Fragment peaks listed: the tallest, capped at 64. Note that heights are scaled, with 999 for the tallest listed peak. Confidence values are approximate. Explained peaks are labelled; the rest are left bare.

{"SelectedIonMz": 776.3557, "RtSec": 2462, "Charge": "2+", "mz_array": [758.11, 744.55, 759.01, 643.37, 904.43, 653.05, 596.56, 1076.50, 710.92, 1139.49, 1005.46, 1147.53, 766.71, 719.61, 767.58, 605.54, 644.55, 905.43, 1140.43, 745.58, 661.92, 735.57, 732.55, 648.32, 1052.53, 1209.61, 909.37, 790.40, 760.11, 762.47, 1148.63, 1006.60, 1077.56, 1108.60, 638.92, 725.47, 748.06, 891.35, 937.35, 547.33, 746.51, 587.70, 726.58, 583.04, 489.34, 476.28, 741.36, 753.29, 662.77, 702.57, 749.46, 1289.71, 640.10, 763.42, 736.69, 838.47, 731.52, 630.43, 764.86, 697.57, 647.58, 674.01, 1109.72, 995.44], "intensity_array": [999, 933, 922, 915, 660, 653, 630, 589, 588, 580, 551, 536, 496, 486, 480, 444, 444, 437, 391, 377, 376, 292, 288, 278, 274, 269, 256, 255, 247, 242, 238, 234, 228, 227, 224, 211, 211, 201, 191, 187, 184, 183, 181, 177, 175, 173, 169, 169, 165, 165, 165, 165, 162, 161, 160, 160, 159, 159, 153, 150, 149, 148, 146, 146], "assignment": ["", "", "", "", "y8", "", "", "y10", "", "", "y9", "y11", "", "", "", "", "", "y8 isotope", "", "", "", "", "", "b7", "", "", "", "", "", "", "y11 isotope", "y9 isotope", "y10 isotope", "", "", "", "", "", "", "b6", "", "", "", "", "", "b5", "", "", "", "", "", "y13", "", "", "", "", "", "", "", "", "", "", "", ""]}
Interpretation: DM(ox)AAAATGDLTDEVR
Confidence: fairly confident, 90%
Close rivals: -
Mods: oxidation on M2
Intensity explained: 20%
Bonds covered: 5 of 14
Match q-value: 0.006
Protein: Pyrroline-5-carboxylate reductase (proC, A0A558GDW9)
Location: 118-132
Species: Haloferax volcanii

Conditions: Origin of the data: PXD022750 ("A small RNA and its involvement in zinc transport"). Sample from Haloferax volcanii. Conditions of this sample: strain: H66; genotype: wild type; material: cells; extract: cytosolic fraction; medium: Hv-Ca medium with uracil; time: exponential phase (OD650 0.6-0.74). Enzyme: trypsin. Fragmentation: CID; instrument: LTQ Orbitrap Velos. Fragment m/z values are accurate only to about 0.5.